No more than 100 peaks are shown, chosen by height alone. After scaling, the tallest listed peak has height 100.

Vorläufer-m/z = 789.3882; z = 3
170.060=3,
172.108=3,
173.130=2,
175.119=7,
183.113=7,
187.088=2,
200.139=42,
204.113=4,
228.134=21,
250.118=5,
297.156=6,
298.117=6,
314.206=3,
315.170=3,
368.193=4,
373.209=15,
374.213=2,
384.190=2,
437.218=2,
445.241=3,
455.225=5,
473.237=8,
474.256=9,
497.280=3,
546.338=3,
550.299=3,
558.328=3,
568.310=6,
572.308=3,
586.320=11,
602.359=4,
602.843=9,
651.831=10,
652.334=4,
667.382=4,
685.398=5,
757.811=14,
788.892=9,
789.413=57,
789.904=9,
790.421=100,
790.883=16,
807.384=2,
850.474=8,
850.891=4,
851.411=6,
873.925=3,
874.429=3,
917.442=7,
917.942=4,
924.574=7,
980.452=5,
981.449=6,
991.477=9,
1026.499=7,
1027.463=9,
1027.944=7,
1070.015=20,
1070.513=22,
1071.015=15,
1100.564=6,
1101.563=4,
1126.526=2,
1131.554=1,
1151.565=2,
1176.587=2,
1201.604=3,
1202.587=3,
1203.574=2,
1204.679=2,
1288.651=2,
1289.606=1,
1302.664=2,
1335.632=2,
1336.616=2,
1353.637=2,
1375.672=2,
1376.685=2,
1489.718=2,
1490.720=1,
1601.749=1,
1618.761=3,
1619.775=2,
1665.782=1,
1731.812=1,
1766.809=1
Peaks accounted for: 373.209 -> y3 | 474.256 -> y4 | 602.359 -> y5 | 850.474 -> y7 | 1100.564 -> y9 | 1201.604 -> y10 | 1288.651 -> y11 | 1375.672 -> y12 | 1489.718 -> y13 | 1618.761 -> y14 | 873.925 -> y15^2 | 917.442 -> y16^2 | 1026.499 -> y18^2 | 1070.015 -> y19^2 | 228.134 -> b2 | 315.170 -> b3 | 991.477 -> b9 | 1353.637 -> b13 | 1601.749 -> y14-NH3 | 297.156 -> b3-H2O | 368.193 -> b4-H2O | 1335.632 -> b13-H2O | 1336.616 -> b13-NH3 | 200.139 -> a2 | 374.213 -> y3 iso1 | 874.429 -> y15^2 iso1 | 917.942 -> y16^2 iso1 | 1070.513 -> y19^2 iso1 | 1071.015 -> y19^2 iso2 | 1101.563 -> y9 iso1 | 1376.685 -> y12 iso1 | 1490.720 -> y13 iso1 | 1619.775 -> y14 iso1
Best match: NLSAFSKENSSTSYTFKTPEK, 99%
Modifications: none
Monoisotopic mass: 2365.1438 Da
Precursor error: -0.4 ppm
Protein match: E3 SUMO-protein ligase RanBP2 (Ranbp2, Q9ERU9)
Species: Mus musculus

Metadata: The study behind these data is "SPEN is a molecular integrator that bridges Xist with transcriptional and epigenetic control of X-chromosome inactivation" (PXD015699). Taxonomy: Mus musculus. Sample conditions: material: nuclear extract; extract: GFP-trap immunoprecipitate. The sample was digested using trypsin. Measured on Q Exactive HF-X (HCD).